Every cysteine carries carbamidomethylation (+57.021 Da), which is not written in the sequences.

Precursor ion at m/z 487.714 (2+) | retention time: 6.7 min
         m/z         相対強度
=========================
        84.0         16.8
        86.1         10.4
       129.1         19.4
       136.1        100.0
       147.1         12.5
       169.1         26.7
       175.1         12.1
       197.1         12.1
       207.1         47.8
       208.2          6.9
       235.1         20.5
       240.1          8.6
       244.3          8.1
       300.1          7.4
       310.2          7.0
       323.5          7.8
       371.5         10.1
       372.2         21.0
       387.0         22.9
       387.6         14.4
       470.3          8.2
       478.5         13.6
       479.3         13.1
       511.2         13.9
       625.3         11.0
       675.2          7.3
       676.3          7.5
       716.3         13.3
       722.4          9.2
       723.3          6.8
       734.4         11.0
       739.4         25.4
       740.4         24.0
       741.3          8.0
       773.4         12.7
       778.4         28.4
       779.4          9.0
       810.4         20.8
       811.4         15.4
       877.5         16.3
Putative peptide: M(+15.99)SHCAQPK
Confidence: 0.45
Runners-up: none of these [0.55]
Measured neutral mass: 973.413 Da
Assignments: 129.1 -> y1-H2O, 147.1 -> y1, 207.1 -> a2, 235.1 -> b2, 244.3 -> y2, 372.2 -> b3 or y3, 722.4 -> y6-H2O, 740.4 -> y6, 741.3 -> y6 13C, 810.4 -> y7-NH3 or b7-H2O

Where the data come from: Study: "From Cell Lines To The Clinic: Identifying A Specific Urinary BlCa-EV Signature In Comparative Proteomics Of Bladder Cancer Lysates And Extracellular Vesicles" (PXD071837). Species of origin: Homo sapiens. Enzymatic digestion was performed using trypsin. Spectra were recorded on Orbitrap Eclipse using HCD fragmentation. Fragments were measured at unit resolution, so match them within 0.5 m/z.